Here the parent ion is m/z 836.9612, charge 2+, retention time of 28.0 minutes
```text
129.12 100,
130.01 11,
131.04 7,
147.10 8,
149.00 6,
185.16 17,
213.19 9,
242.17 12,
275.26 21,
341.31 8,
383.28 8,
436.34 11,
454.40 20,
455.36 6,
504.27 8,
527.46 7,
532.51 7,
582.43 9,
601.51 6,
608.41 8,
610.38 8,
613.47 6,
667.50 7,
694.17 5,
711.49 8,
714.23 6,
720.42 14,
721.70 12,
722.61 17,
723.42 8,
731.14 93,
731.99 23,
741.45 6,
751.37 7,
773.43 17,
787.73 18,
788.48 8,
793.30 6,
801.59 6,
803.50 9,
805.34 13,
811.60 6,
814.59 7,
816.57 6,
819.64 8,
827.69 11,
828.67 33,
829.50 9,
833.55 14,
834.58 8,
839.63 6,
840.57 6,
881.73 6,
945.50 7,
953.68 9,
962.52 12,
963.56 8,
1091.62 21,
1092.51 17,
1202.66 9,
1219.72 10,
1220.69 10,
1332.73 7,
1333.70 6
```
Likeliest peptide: VIKLQEELSENDKK
Confidence: confident, 99%
Mods: none | Calculated monoisotopic mass: 1671.9043 Da | Precursor mass error: +2.1 ppm | Matched intensity: 63% | Backbone bonds with an ion: 11 of 13 | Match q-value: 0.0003 | Observed mass: 1671.908 Da
Explained peaks: 129.12 -> y1-H2O, 147.10 -> y1, 185.16 -> a2, 213.19 -> b2, 275.26 -> y2, 341.31 -> b3, 436.34 -> b4-H2O, 454.40 -> b4, 455.36 -> b4 isotope, 504.27 -> y4, 582.43 -> b5, 601.51 -> y10-H2O++, 610.38 -> y10++, 711.49 -> b6, 720.42 -> y6, 731.14 -> y12++, 787.73 -> y13++, 816.57 -> y7-NH3, 833.55 -> y7, 834.58 -> y7 isotope, 840.57 -> b7, 945.50 -> y8-NH3, 953.68 -> b8, 962.52 -> y8, 963.56 -> y8 isotope, 1091.62 -> y9, 1092.51 -> y9 isotope, 1202.66 -> y10-NH3, 1219.72 -> y10, 1220.69 -> y10 isotope, 1332.73 -> y11, 1333.70 -> y11 isotope

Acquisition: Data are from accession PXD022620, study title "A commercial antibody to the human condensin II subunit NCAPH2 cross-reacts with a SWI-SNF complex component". Material from Homo sapiens was analysed. Experimental condition: extract: on-bead tryptic digest of immunoprecipitate; method: Orbitrap Fusion. The protease here was trypsin. These are HCD spectra. Fragments were measured at unit resolution, so match them within 0.5 m/z.